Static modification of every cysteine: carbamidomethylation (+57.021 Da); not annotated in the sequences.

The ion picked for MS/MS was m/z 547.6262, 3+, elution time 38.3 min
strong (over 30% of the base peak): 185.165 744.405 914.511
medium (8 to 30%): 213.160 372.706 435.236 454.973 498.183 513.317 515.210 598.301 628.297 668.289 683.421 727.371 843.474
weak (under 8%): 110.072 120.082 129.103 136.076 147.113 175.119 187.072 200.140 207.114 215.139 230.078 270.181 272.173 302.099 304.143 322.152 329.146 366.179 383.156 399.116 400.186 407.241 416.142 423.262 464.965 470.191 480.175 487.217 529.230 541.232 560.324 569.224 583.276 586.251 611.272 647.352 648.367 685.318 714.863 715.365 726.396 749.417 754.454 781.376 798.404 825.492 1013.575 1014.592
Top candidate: VIGEDNVAVPSHLYK (prob. 99%)
Calculated monoisotopic mass: 1639.8570 Da
Mass error: -0.1 ppm
Explained intensity: 71%
Organism: Homo sapiens
Ions assigned: 147.113 is y1 | 423.262 is y3 | 560.324 is y4 | 647.352 is y5 | 744.405 is y6 | 372.706 is y6(2+) | 843.474 is y7 | 914.511 is y8 | 1013.575 is y9 | 714.863 is y13(2+) | 213.160 is b2 | 270.181 is b3 | 628.297 is b6 | 727.371 is b7 | 798.404 is b8 | 129.103 is y1-H2O | 726.396 is y6-H2O | 611.272 is b6-NH3 | 781.376 is b8-NH3 | 185.165 is a2 | 187.072 is internal GE | 230.078 is internal DN | 302.099 is internal GED | 304.143 is internal PSH-H2O | 322.152 is internal PSH | 329.146 is internal DNV | 400.186 is internal DNVA | 416.142 is internal GEDN | 435.236 is internal PSHL | 598.301 is internal PSHLY | 110.072 is imm(H) | 136.076 is imm(Y)

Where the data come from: Sampled organism(s): Homo sapiens. Fragmentation method: HCD.